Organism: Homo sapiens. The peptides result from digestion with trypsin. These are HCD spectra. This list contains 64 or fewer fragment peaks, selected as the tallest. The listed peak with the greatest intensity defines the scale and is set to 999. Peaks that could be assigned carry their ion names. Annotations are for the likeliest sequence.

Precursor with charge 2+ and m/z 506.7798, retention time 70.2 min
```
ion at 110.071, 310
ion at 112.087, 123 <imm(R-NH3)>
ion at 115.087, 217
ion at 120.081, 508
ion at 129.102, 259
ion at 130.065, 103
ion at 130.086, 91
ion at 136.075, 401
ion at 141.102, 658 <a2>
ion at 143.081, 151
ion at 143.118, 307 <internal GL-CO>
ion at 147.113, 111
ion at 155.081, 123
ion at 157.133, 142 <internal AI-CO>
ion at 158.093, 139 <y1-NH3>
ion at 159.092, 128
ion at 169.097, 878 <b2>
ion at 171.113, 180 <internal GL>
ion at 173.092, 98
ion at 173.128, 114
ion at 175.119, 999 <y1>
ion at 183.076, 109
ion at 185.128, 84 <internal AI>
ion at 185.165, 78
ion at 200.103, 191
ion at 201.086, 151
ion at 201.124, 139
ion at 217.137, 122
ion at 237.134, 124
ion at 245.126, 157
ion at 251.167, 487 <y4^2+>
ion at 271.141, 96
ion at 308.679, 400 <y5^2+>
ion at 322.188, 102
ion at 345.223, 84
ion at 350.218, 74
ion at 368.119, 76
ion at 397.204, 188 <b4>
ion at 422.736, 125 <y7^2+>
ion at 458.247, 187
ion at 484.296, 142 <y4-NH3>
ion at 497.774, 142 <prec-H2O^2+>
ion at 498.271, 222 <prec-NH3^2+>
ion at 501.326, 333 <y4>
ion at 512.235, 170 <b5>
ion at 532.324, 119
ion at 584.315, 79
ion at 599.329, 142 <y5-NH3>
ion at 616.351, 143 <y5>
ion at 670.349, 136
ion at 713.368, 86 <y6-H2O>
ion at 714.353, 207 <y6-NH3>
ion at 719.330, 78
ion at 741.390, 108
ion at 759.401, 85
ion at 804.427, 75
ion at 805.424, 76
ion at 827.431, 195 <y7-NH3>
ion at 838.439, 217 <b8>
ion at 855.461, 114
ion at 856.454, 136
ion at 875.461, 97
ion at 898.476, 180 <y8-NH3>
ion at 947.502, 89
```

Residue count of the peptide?
9 residues in total.

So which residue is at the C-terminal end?
The residue is arginine (R).

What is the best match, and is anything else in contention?
PAIDDGLRR (99%)

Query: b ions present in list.
b2, b4, b5 and b8.

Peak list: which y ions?
y1, y4, y5 and y7.